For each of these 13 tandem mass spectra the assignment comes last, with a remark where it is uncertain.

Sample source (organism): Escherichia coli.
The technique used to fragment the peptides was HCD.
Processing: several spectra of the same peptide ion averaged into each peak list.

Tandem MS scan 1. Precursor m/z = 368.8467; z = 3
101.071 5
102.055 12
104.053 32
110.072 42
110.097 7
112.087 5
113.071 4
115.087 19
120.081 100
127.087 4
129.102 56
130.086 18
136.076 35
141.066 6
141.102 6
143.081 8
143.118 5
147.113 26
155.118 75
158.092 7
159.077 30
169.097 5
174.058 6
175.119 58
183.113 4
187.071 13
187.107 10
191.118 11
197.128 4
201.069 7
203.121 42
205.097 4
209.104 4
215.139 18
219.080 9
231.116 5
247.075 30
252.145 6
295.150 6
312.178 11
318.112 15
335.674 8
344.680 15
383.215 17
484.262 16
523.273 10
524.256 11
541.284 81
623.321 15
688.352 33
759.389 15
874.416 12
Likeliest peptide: VMDAFGTAHR
Certainty: 99%
Share of listed intensity explained: 63%
Peak annotations: 104.053 (imm M), 110.072 (imm H), 112.087 (imm R-NH3), 120.081 (imm F), 141.066 (int(GT-H2O)), 158.092 (y1-NH3), 159.077 (int(GT)), 175.119 (y1), 187.071 (int(DA)), 203.121 (a2), 205.097 (int(FG)), 209.104 (int(AH)), 219.080 (int(MD-CO)), 231.116 (b2), 247.075 (int(MD)), 295.150 (y2-NH3), 312.178 (y2), 318.112 (int(MDA)), 335.674 (y6-H2O 2+), 344.680 (y6 2+), 383.215 (y3), 484.262 (y4), 523.273 (y5-H2O), 524.256 (y5-NH3), 541.284 (y5), 688.352 (y6), 759.389 (y7), 874.416 (y8)

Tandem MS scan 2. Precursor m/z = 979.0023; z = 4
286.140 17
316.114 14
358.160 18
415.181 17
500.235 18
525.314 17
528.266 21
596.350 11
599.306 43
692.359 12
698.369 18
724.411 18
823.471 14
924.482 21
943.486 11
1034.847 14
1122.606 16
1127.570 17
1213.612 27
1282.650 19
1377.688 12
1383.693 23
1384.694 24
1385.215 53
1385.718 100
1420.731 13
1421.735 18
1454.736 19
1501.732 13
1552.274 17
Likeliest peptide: VADELAVITC(+57.02)APFVTAPN(+0.98)KFEALATC(+57.02)DALVQAHGALK
Certainty: 90%
Share of listed intensity explained: 66%
Peak annotations: 286.140 (b3), 316.114 (int(ADE)), 358.160 (int(DEL)), 415.181 (b4), 525.314 (y5), 528.266 (b5), 596.350 (y6), 599.306 (b6), 692.359 (y13 2+), 698.369 (b7), 724.411 (y7), 823.471 (y8), 1034.847 (y29 3+), 1122.606 (y11), 1282.650 (y12), 1383.693 (y13), 1384.694 (y13 isotope), 1385.718 (y26 2+), 1454.736 (y14)

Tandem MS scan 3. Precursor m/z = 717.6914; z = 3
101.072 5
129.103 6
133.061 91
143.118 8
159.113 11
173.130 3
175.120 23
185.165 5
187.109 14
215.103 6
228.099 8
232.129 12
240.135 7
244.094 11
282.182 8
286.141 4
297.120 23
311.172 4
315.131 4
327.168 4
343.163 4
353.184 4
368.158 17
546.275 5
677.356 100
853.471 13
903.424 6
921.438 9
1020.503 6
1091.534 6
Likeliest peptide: VSISTTM(+15.99)GAGVAVDQAGLSASVN
Certainty: 90%
Share of listed intensity explained: 43%
Peak annotations: 101.072 (imm Q), 133.061 (y1), 159.113 (a2), 187.109 (b2), 215.103 (y2-NH3), 232.129 (y2), 282.182 (b3-H2O), 286.141 (int(AVD)), 315.131 (int(DQA)), 343.163 (int(VDQ)), 903.424 (b10-H2O), 921.438 (b10), 1020.503 (b11), 1091.534 (b12)

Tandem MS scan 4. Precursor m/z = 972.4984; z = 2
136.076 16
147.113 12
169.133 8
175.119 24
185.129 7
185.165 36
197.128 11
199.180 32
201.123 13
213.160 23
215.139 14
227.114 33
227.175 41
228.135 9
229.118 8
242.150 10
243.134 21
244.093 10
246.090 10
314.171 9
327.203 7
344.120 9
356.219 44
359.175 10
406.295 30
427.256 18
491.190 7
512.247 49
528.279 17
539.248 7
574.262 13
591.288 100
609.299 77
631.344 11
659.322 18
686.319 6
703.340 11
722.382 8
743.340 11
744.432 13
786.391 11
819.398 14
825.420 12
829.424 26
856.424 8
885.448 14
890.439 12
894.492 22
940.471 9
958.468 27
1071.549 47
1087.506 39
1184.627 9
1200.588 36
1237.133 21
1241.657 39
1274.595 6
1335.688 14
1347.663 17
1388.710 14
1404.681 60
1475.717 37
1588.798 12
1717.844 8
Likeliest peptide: VINDNFGIIEGLMTTVHA
Certainty: 99%
Share of listed intensity explained: 29%
Peak annotations: 185.165 (a2), 213.160 (b2), 227.114 (y2), 327.203 (b3), 344.120 (int(NDN)), 356.219 (int(IIE)), 491.190 (int(NDNF)), 528.279 (y5), 539.248 (b5-NH3), 659.322 (y6), 686.319 (b6-NH3), 703.340 (b6), 743.340 (b7-NH3), 829.424 (y8), 856.424 (b8-NH3), 958.468 (y9), 1071.549 (y10), 1184.627 (y11), 1241.657 (y12)

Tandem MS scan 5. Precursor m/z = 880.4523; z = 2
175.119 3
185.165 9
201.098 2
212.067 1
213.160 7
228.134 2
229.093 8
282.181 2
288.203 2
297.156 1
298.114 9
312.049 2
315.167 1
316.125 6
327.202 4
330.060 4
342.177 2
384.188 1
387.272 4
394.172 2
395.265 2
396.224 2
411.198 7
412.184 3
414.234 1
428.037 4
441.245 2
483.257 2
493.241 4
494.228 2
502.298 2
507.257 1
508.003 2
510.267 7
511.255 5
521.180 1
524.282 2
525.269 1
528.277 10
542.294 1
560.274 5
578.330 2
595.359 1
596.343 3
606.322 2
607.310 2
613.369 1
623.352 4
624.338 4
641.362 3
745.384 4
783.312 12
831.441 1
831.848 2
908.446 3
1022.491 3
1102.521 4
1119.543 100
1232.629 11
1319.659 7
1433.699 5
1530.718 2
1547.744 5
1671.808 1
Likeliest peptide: VINNSLPNYNEDVLR
Certainty: 99%
Share of listed intensity explained: 76%
Peak annotations: 175.119 (y1), 185.165 (a2), 201.098 (int(NN-CO)), 213.160 (b2), 228.134 (int(IN)), 229.093 (int(NN)), 288.203 (y2), 297.156 (int(NSL-H2O)), 298.114 (int(NNS-H2O)), 315.167 (int(NSL)), 316.125 (int(NNS)), 327.202 (b3), 342.177 (int(INN)), 387.272 (y3), 441.245 (b4), 502.298 (y4), 510.267 (b5-H2O), 511.255 (b5-NH3), 528.277 (b5), 560.274 (y9 2+), 613.369 (a6), 623.352 (b6-H2O), 624.338 (b6-NH3), 641.362 (b6), 745.384 (y6), 908.446 (y7), 1022.491 (y8), 1102.521 (y9-NH3), 1119.543 (y9), 1232.629 (y10), 1319.659 (y11), 1433.699 (y12), 1530.718 (y13-NH3), 1547.744 (y13)

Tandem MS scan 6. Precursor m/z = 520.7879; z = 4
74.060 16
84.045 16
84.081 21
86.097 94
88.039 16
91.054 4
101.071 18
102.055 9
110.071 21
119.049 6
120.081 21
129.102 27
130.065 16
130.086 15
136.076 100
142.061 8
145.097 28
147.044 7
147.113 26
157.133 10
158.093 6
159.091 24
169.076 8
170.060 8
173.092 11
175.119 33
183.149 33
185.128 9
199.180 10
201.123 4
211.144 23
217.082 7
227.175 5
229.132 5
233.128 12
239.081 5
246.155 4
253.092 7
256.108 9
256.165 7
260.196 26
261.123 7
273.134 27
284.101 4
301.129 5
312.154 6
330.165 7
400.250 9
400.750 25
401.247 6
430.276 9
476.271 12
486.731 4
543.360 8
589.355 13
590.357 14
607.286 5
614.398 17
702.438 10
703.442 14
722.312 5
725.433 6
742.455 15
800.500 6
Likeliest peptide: VTLEPLERGFGHTLGNALR
Certainty: 60%
Peak annotations: 74.060 (imm T), 84.045 (imm E-H2O), 86.097 (imm L/I), 102.055 (imm E), 110.071 (imm H), 120.081 (imm F), 158.093 (y1-NH3), 175.119 (y1), 201.123 (b2)

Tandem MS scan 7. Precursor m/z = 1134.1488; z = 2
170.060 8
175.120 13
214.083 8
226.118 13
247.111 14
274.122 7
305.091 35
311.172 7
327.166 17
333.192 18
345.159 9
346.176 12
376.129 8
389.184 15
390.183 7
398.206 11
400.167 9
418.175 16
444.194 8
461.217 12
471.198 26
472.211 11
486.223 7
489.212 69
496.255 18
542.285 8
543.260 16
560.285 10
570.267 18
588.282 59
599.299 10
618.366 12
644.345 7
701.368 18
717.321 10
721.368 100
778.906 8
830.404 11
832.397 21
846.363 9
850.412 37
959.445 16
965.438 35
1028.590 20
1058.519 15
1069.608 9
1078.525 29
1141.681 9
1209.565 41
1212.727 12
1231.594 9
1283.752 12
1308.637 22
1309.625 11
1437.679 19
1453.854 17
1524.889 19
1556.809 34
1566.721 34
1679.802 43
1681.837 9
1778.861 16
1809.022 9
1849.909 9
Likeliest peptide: VM(+15.99)VIGAGVAGLAAIGAANSLGAIVR
Certainty: 90%
Share of listed intensity explained: 12%
Peak annotations: 175.120 (y1), 247.111 (b2), 346.176 (b3), 644.345 (b7), 1028.590 (y11), 1141.681 (y12), 1212.727 (y13), 1283.752 (y14), 1453.854 (y16), 1524.889 (y17), 1809.022 (y21)

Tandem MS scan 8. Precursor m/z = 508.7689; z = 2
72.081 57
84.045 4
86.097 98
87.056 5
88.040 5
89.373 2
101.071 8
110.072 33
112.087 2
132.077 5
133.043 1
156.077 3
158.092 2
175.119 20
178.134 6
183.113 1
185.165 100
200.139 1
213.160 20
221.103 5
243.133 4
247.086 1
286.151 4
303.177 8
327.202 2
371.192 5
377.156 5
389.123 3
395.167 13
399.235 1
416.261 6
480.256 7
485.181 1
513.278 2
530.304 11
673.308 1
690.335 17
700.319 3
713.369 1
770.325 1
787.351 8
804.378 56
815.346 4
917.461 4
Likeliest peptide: VINC(+57.02)NLQR
Certainty: 99%
Share of listed intensity explained: 81%
Peak annotations: 72.081 (imm V), 84.045 (imm Q-NH3), 86.097 (imm L/I), 87.056 (imm N), 101.071 (imm Q), 112.087 (imm R-NH3), 133.043 (imm C(cam)), 158.092 (y1-NH3), 175.119 (y1), 185.165 (a2), 213.160 (b2), 286.151 (y2-NH3), 303.177 (y2), 327.202 (b3), 389.123 (int(NC(+57.02)N)), 399.235 (y3-NH3), 416.261 (y3), 513.278 (y4-NH3), 530.304 (y4), 673.308 (y5-NH3), 690.335 (y5), 787.351 (y6-NH3), 804.378 (y6), 917.461 (y7)

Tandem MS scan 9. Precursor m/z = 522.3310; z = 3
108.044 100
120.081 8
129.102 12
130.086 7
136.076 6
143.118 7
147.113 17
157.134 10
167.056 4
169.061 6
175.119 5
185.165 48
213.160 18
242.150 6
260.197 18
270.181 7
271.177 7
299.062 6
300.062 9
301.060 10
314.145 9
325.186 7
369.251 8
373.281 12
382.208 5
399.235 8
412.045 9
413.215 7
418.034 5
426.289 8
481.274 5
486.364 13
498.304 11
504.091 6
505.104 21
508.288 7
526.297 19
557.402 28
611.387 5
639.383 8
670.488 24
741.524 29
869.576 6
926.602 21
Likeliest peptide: VLGAAGGIGQALALLLK
Certainty: 99%
Share of listed intensity explained: 55%
Peak annotations: 129.102 (y1-H2O), 130.086 (y1-NH3), 147.113 (y1), 185.165 (a2), 213.160 (b2), 242.150 (int(LGA)), 260.197 (y2), 270.181 (b3), 369.251 (int(ALAL)), 373.281 (y3), 486.364 (y4), 498.304 (a7), 508.288 (b7-H2O), 526.297 (b7), 557.402 (y5), 611.387 (a8), 639.383 (b8), 670.488 (y6), 741.524 (y7), 869.576 (y8), 926.602 (y9)

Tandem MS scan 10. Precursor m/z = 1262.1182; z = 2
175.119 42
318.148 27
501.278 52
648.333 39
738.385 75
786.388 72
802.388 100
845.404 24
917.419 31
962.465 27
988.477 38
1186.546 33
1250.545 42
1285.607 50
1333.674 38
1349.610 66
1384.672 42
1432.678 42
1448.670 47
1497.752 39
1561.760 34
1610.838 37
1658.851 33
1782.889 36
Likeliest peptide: VMSMVDSVLLVVDAFDGPM(+15.99)PQTR
Certainty: 98%
Share of listed intensity explained: 73%
Peak annotations: 175.119 (y1), 318.148 (b3), 501.278 (y4), 738.385 (y7-CH4SO), 802.388 (y7), 917.419 (y8), 962.465 (b9), 988.477 (y18 2+), 1186.546 (y11-CH4SO), 1250.545 (y11), 1285.607 (y12-CH4SO), 1349.610 (y12), 1384.672 (y13-CH4SO), 1448.670 (y13), 1497.752 (y14-CH4SO), 1561.760 (y14), 1610.838 (y15-CH4SO)

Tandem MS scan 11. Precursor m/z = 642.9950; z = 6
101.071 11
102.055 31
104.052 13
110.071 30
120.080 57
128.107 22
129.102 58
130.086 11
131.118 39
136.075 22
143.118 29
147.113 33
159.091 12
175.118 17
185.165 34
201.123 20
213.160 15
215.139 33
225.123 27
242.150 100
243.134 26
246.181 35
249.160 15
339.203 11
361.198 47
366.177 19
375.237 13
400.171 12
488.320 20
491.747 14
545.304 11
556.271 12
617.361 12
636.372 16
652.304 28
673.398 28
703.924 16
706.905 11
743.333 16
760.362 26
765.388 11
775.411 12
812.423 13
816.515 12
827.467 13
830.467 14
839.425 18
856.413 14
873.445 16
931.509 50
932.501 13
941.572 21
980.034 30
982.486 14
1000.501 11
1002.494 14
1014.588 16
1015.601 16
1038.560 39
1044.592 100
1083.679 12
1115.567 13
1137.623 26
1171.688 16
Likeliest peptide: VINDNFGIIEGLMTTVHATTATQKTVDGPSHKDWR
Certainty: 60%
Peak annotations: 101.071 (imm Q), 102.055 (imm E), 104.052 (imm M), 110.071 (imm H), 120.080 (imm F), 159.091 (imm W), 175.118 (y1), 185.165 (a2), 213.160 (b2), 361.198 (y2), 491.747 (y8 2+), 556.271 (b5), 743.333 (b7-NH3), 760.362 (b7), 856.413 (b8-NH3), 873.445 (b8), 982.486 (y8), 1115.567 (b10)

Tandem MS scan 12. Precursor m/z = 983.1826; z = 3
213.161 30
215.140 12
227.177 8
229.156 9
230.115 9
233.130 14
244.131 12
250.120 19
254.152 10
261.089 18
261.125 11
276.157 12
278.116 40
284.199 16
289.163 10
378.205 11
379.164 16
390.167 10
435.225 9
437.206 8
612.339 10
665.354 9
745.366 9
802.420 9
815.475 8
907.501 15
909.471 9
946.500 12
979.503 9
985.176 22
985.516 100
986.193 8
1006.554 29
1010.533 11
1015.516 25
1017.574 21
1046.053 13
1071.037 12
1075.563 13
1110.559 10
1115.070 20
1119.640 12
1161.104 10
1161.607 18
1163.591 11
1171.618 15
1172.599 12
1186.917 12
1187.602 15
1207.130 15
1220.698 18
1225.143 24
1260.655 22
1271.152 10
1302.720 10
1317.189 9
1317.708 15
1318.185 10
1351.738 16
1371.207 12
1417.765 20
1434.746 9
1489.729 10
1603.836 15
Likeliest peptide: VLAEQALAQPTTDELM(+15.99)TLVNKFIEEK
Certainty: 90%
Share of listed intensity explained: 14%
Peak annotations: 213.161 (b2), 276.157 (y2), 284.199 (b3), 612.339 (b6), 665.354 (y5), 907.501 (y7), 1119.640 (y9), 1207.130 (b22-NH3 2+), 1220.698 (y10)

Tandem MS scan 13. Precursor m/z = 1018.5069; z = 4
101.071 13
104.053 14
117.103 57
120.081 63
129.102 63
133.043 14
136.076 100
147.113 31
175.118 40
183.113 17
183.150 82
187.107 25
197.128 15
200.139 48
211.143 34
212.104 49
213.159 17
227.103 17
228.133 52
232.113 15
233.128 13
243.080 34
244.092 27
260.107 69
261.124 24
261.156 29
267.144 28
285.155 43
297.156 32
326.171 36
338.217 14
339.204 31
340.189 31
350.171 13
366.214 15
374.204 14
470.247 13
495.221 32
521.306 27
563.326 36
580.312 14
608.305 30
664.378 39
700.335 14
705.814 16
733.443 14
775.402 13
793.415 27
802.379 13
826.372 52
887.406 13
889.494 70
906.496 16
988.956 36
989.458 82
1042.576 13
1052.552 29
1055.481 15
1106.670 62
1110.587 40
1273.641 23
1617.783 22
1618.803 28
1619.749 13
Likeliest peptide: VC(+57.02)PIETPEGPN(+0.98)IGLINSLSVYAQTNEYGFLETPYRK
Certainty: 40%
Close rivals: VC(+57.02)PIETPEGPNIGLIN(+0.98)SLSVYAQTNEYGFLETPYRK 35%; VC(+57.02)PIETPEGPNIGLINSLSVYAQTN(+0.98)EYGFLETPYRK 10%
Peak annotations for the leading candidate: 101.071 (imm Q), 120.081 (imm F), 129.102 (y1-H2O), 133.043 (imm C(cam)), 136.076 (imm Y), 147.113 (y1), 232.113 (a2), 260.107 (b2), 326.171 (int(PN(+0.98)I)), 340.189 (int(PIE)), 350.171 (int(SVY)), 470.247 (b4), 563.326 (y4), 664.378 (y5), 700.335 (b6), 775.402 (y6-H2O), 793.415 (y6), 889.494 (y7-NH3), 906.496 (y7), 1110.587 (y9), 1273.641 (y10), 1617.783 (y13), 1618.803 (y13 isotope)